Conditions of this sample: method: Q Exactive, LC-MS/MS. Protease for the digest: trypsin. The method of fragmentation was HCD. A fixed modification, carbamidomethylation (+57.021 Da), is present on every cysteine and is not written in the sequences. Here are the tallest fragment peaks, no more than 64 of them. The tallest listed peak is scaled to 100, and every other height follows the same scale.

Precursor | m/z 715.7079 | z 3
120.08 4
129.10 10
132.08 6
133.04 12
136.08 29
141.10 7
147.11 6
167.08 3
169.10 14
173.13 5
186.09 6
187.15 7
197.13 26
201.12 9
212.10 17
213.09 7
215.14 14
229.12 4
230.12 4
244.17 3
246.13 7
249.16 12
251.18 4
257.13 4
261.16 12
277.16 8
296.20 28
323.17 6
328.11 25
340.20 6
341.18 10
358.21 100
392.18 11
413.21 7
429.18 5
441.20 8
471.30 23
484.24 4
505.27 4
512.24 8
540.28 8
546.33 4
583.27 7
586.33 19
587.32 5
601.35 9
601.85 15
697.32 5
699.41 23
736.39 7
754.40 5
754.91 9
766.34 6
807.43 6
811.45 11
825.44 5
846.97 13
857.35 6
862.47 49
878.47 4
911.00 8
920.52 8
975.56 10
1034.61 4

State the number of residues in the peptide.
Its length is 19 residues.

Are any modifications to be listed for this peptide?
Yes, modified as follows: deamidation on N15.

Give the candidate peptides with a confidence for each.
{"LTVPDDIAANCIYLN[+0.9840]IPNK": "firm"}

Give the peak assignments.
147.11 [y1], 261.16 [y2], 358.21 [y3], 471.30 [y4], 586.33 [y5], 699.41 [y6], 862.47 [y7], 975.56 [y8], 215.14 [b2], 754.40 [b7], 825.44 [b8], 129.10 [y1-H2O], 340.20 [y3-H2O], 341.18 [y3-NH3], 197.13 [b2-H2O], 296.20 [b3-H2O], 736.39 [b7-H2O], 807.43 [b8-H2O], 878.47 [b9-H2O], 187.15 [a2], 173.13 [TV-CO internal], 186.09 [AN internal], 201.12 [TV internal], 212.10 [PN internal], 213.09 [PD internal], 229.12 [DI internal], 249.16 [IY-CO internal], 257.13 [AAN internal], 277.16 [IY internal], 328.11 [PDD internal], 392.18 [YLN[+0.9840] internal], 413.21 [TVPD internal], 441.20 [PDDI internal], 505.27 [IYLN[+0.9840] internal], 512.24 [PDDIA internal], 583.27 [PDDIAA internal], 133.04 [C(cam) immonium], 136.08 [Y immonium]

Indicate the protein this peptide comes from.
N(G),N(G)-dimethylarginine dimethylaminohydrolase 1 (DDAH1, O94760), residues 212 to 230.

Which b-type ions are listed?
b2, b7 and b8.